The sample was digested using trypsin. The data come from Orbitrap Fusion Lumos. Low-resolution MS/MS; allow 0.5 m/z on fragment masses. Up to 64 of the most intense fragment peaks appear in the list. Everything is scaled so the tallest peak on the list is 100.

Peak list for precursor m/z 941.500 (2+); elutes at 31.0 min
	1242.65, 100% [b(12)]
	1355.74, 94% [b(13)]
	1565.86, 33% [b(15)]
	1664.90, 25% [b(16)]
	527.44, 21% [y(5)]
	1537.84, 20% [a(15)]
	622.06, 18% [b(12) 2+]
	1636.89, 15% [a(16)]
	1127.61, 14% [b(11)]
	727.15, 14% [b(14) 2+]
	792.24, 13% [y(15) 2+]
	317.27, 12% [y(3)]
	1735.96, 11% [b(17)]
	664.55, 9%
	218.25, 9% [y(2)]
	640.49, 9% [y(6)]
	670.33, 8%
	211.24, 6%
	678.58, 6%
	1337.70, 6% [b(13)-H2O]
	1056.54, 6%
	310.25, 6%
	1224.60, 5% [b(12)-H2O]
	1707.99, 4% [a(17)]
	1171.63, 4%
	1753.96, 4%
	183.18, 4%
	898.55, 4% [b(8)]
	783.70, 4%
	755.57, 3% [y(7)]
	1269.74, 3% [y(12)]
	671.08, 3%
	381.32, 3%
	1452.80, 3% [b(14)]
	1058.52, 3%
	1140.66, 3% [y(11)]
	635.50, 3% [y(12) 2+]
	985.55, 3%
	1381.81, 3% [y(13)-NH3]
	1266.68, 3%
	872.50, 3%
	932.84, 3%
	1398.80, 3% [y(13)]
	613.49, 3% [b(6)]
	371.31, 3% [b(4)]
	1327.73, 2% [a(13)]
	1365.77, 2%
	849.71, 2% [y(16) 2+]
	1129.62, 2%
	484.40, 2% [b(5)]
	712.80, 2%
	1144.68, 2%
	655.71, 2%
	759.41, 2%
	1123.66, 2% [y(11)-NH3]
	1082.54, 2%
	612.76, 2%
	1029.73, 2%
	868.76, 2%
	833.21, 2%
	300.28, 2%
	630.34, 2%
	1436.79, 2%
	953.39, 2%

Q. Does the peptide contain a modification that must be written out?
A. No, none.

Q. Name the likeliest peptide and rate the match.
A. IADALEERGGDDIPIVAK [high, 99%]

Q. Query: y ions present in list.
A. y2, y3, y5, y6, y7, y11, y12, y13, y15 and y16.

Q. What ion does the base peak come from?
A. That peak, m/z 1242.65, is b(12): the first 12 residues (IADALEERGGDD), charge 1+.